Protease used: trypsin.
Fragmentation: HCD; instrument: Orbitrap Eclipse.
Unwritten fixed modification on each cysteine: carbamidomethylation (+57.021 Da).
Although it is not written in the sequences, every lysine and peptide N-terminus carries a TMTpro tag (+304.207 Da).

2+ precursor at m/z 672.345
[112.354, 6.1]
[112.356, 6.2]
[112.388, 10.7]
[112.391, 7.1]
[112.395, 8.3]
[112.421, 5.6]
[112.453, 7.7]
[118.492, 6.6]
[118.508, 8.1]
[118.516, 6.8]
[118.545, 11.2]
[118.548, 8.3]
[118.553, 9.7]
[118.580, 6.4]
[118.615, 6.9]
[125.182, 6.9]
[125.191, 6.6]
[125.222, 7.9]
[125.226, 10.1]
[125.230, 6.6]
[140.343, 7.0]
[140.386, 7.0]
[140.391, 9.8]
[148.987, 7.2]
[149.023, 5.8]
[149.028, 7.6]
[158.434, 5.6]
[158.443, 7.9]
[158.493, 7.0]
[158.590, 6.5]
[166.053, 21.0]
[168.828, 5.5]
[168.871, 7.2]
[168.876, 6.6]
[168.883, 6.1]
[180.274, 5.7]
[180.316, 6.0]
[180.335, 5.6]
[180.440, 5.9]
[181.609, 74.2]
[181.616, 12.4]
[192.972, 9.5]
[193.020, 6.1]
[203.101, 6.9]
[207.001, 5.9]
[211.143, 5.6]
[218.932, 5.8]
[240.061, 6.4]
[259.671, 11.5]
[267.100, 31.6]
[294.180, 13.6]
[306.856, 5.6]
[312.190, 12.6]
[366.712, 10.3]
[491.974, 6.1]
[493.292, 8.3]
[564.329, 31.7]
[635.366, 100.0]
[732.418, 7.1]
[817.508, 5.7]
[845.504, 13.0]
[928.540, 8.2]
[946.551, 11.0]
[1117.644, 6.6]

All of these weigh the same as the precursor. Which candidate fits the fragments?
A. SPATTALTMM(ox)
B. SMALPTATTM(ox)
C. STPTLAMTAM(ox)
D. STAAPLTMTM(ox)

Answer: D, STAAPLTMTM(ox).

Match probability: 99%
Fragment matches: 166.053 -> y1; 203.101 -> y2-CH4SO; 267.100 -> y2; 294.180 -> int(PLT-H2O); 312.190 -> int(PLT); 493.292 -> b2; 564.329 -> b3; 635.366 -> b4; 732.418 -> b5; 817.508 -> a6; 845.504 -> b6; 928.540 -> b7-H2O; 946.551 -> b7